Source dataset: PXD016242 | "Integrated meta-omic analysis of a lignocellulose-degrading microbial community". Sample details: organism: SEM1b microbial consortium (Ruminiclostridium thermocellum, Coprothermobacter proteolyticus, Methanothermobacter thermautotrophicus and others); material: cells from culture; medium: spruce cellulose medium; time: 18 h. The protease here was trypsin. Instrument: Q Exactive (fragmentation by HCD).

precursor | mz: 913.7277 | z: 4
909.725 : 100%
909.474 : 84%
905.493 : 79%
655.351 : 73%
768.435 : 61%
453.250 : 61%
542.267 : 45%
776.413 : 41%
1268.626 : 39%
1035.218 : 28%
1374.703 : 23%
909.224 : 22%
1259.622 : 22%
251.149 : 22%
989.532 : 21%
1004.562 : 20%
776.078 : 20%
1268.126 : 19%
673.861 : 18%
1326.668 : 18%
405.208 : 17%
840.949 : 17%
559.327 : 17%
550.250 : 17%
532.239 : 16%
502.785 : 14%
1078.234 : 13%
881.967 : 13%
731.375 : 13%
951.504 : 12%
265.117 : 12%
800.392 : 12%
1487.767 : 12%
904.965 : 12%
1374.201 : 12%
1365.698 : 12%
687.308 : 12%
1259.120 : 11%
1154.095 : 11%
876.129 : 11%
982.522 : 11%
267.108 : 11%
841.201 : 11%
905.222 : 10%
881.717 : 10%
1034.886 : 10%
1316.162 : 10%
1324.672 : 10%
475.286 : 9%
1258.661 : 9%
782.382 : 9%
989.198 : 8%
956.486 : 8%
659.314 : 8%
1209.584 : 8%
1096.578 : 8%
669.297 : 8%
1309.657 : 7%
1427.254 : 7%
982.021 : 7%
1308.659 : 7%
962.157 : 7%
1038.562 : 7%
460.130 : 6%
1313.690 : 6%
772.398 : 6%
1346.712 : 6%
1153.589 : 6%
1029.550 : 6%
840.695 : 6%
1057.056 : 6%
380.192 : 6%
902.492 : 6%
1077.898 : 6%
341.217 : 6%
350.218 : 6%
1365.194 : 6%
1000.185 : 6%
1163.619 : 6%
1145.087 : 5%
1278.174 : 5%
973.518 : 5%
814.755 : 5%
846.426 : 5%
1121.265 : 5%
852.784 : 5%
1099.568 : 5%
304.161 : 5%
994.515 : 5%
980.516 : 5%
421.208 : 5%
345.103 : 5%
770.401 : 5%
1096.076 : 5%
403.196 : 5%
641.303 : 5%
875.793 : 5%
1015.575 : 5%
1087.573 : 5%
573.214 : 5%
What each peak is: 251.149 = int HL; 265.117 = a2; 267.108 = int EH; 304.161 = y2; 345.103 = int DDGG; 350.218 = int LVH; 380.192 = int EHL; 403.196 = b3-H2O; 405.208 = y3; 421.208 = b3; 453.250 = y7++; 502.785 = y8++; 532.239 = b4-H2O; 542.267 = y4; 550.250 = b4; 559.327 = y9++; 655.351 = y5; 659.314 = a5; 669.297 = b5-H2O; 673.861 = y12++; 687.308 = b5; 731.375 = y13++; 768.435 = y6; 770.401 = b13++; 772.398 = a6; 776.078 = y21+++; 776.413 = y21+++ 13C; 782.382 = b6-H2O; 800.392 = b6; 840.695 = y30++++; 840.949 = y30++++ 13C; 841.201 = y30++++ 13C2; 875.793 = y24+++; 876.129 = y24+++ 13C; 905.493 = y7; 909.224 = precursor-H2O++++; 909.474 = precursor-NH3++++; 909.725 = precursor-NH3++++ 13C; 951.504 = y17++; 962.157 = b26+++; 982.021 = b17++; 982.522 = b17++ 13C; 989.198 = y27+++; 989.532 = y27+++ 13C; 1004.562 = y8; 1029.550 = b18-H2O++; 1034.886 = y28+++; 1035.218 = y28+++ 13C; 1038.562 = b18++; 1057.056 = y19++; 1077.898 = y29+++; 1078.234 = y29+++ 13C; 1087.573 = b19-NH3++; 1096.076 = b19++; 1096.578 = b19++ 13C; 1153.589 = b20++; 1154.095 = b20++ 13C; 1163.619 = y21++; 1259.120 = b23-H2O++; 1259.622 = b23-NH3++; 1268.126 = b23++; 1268.626 = b23++ 13C; 1308.659 = b11-H2O; 1309.657 = b11-H2O 13C; 1316.162 = b24-NH3++; 1324.672 = b24++; 1326.668 = b11; 1346.712 = y12; 1365.194 = b25-H2O++; 1365.698 = b25-H2O++ 13C; 1374.201 = b25++; 1374.703 = b25++ 13C
Proposed peptide: EYKEHLNLALDGRPNIVIDDGGDLVHLLHTER
Confidence: 99%
Modifications: none
Chemical formula: C160H255N47O51
Theoretical neutral mass: 3650.8805 Da
Precursor mass error: +0.3 ppm
Explained intensity: 87%
Bonds covered: 21 of 31
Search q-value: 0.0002
Protein match: Adenosylhomocysteinase (ahcY, A3DEQ3)
Position in protein: 105-136
Neutral mass: 3650.882 Da
Probable co-eluting peptide: AGVITQDQLENALSIQK, charge 2, m/z 914.49; its peaks: 341.217 = b4; 475.286 = y4; 902.492 = y8; 1015.575 = y9; 1258.661 = y11; 1487.767 = y13